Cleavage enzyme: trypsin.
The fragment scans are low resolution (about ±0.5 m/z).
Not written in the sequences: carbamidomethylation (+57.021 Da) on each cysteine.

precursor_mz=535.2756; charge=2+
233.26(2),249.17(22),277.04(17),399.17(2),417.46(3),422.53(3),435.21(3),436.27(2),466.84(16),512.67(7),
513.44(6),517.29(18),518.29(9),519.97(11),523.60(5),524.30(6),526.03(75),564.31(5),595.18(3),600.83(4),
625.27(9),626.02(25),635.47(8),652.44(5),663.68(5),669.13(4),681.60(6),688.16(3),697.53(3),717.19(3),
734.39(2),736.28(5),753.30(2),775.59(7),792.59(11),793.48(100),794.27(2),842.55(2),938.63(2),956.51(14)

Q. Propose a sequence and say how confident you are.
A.
1. IYGTAFFDK[Label:13C(6)15N(2)] (prob. 99%)

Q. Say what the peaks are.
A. 249.17 = a2, 277.04 = b2, 399.17 = y3-H2O, 435.21 = b4, 526.03 = precursor-H2O 2+, 564.31 = y4, 625.27 = a6, 736.28 = y6, 793.48 = y7, 956.51 = y8

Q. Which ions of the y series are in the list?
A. y4, y6, y7 and y8.

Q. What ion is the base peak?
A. m/z 793.48, ion y7, the last 7 residues (GTAFFDK), charge 1+.

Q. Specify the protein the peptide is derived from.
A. Threonine--tRNA ligase (thrS, A6QHL6), residues 217 to 225.

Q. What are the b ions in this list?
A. b2 and b4.